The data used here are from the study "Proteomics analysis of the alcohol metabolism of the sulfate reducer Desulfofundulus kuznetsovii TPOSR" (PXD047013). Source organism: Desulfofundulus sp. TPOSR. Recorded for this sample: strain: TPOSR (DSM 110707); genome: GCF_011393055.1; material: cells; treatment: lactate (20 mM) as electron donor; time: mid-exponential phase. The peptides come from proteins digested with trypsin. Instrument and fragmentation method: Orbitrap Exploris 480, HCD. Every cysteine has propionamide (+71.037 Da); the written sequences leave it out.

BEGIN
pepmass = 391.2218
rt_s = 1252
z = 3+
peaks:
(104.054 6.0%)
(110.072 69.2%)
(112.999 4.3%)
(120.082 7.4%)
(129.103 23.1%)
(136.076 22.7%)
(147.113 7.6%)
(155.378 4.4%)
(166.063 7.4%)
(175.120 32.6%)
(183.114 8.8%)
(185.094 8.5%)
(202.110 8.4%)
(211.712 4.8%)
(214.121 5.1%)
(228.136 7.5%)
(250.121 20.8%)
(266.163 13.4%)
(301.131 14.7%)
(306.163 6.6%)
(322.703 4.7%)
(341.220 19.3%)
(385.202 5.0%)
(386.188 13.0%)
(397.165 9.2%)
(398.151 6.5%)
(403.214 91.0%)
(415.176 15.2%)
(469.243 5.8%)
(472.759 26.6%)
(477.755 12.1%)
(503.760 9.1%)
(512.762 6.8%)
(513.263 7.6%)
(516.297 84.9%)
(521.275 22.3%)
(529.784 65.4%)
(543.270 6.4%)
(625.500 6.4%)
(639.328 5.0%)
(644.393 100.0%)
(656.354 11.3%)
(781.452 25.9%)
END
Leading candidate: INYHKLPMR
Est. probability: 0.99
Mods: none
Calculated monoisotopic mass: 1170.6332 Da
Mass error: +8.9 ppm
Share of listed intensity explained: 78%
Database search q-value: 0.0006
Source protein: Fe-S oxidoreductase (SAMN02745219_00785, A0A1M6CWW4)
Observed mass: 1170.644 Da
Cleavage: one end was not made by the enzyme
Residues whose order the peaks leave open: none
Peak identities: imm M at 104.054 | imm H at 110.072 | imm Y at 136.076 | y1 at 175.120 | y3(2+) at 202.110 | b2 at 228.136 | int(HK) at 266.163 | int(YH) at 301.131 | y2 at 306.163 | y5(2+) at 322.703 | y3-18 at 385.202 | y3-17 at 386.188 | y3 at 403.214 | int(NYH) at 415.176 | y7(2+) at 472.759 | y4 at 516.297 | y8-17(2+) at 521.275 | y8(2+) at 529.784 | int(NYHK) at 543.270 | b5-17 at 639.328 | y5 at 644.393 | b5 at 656.354 | y6 at 781.452